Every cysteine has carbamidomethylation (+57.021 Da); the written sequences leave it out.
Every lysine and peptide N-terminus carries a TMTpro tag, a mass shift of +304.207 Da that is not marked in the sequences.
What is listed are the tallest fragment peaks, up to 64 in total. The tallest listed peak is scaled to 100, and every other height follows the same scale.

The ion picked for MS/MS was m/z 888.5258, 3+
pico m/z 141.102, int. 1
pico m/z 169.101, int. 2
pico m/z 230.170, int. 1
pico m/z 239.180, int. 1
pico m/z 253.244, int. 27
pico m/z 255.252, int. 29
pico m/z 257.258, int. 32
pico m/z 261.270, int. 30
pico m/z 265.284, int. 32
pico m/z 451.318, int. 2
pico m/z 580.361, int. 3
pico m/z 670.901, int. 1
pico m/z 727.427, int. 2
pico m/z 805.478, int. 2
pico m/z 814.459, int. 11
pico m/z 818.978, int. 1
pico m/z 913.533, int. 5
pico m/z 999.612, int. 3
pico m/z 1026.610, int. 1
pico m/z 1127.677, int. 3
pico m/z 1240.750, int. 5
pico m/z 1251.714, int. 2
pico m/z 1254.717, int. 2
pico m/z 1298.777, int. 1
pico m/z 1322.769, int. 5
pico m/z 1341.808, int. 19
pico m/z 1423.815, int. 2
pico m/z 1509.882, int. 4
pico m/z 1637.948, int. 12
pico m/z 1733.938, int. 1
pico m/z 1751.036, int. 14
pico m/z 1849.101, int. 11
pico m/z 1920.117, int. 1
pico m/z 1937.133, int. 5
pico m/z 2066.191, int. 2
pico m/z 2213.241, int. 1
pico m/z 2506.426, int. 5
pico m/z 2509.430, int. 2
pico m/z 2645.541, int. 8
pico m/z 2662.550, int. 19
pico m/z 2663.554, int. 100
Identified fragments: 451.318 -> y(1); 580.361 -> y(2); 727.427 -> y(3); 814.459 -> y(4); 913.533 -> y(5); 1026.610 -> y(6); 1322.769 -> y(9); 1423.815 -> y(10); 999.612 -> b(3); 1127.677 -> b(4); 1240.750 -> b(5); 1341.808 -> b(6); 1509.882 -> b(8); 1637.948 -> b(9); 1751.036 -> b(10); 1937.133 -> b(12); 2213.241 -> b(14); 1920.117 -> b(12)-NH3; 2066.191 -> b(13)-H2O; 2663.554 -> p
Hits:
1. FKDQLTPAQLVSFEK [99%]
Explained intensity: 48%; Bond coverage: 11 of 14; Residues the ladder does not order: F1-D3, P7-A8

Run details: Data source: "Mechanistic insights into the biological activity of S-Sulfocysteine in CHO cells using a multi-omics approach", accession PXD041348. The material is from Cricetulus griseus. Sample conditions: run type: fraction series; strain: CHO-K1 GS; material: cells; extract: tryptic peptides, high pH reversed-phase fraction; fraction: fraction 4. The proteins had been digested by trypsin. Instrument | timsTOF Pro.